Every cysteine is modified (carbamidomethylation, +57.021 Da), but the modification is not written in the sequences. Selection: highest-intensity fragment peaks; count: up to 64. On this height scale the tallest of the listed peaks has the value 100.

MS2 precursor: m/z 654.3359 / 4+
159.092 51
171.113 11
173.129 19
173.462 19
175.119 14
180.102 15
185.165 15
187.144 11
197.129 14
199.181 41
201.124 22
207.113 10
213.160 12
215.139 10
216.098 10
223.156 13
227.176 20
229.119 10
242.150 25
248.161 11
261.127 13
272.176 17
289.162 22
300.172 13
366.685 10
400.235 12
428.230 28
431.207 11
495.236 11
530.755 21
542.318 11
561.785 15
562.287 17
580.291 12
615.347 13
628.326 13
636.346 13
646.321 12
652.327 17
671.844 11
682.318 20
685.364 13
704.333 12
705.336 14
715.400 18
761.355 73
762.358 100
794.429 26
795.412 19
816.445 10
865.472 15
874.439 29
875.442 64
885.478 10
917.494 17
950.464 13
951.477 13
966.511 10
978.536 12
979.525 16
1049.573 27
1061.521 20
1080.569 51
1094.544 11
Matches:
1) HIVMHNEQAVISPSWSIHSGVGTK [very likely]
Intensity explained: 15%
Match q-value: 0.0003
Residues the ladder does not order: H1-N6, P13-W15, S16-I17, H18-G22, T23-K24
Explained peaks:
159.092 51 imm W
171.113 11 ?
173.129 19 ?
173.462 19 ?
175.119 14 ?
180.102 15 ?
185.165 15 ?
187.144 11 ?
197.129 14 ?
199.181 41 ?
201.124 22 ?
207.113 10 ?
213.160 12 ?
215.139 10 ?
216.098 10 ?
223.156 13 a2
227.176 20 ?
229.119 10 ?
242.150 25 ?
248.161 11 y2
261.127 13 ?
272.176 17 ?
289.162 22 ?
300.172 13 ?
366.685 10 b6++
400.235 12 ?
428.230 28 ?
431.207 11 b7++
495.236 11 b8++
530.755 21 b9++
542.318 11 ?
561.785 15 ?
562.287 17 ?
580.291 12 b10++
615.347 13 ?
628.326 13 y12++
636.346 13 ?
646.321 12 ?
652.327 17 ?
671.844 11 y13++
682.318 20 ?
685.364 13 y7
704.333 12 ?
705.336 14 ?
715.400 18 ?
761.355 73 ?
762.358 100 ?
794.429 26 ?
795.412 19 ?
816.445 10 ?
865.472 15 ?
874.439 29 ?
875.442 64 ?
885.478 10 y9
917.494 17 ?
950.464 13 ?
951.477 13 ?
966.511 10 ?
978.536 12 ?
979.525 16 ?
1049.573 27 ?
1061.521 20 ?
1080.569 51 ?
1094.544 11 ?

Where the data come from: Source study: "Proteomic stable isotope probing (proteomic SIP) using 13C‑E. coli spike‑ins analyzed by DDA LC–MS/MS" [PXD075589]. Experimental condition: organism: mouse gut microbiome with Escherichia coli spike-in; material: feces peptides spiked with E. coli peptides; treatment: 13C-labeled E. coli peptide spike-in; dose: 2 atom% 13C. enzyme=trypsin. Fragmentation was carried out by HCD, with Orbitrap Fusion as the instrument.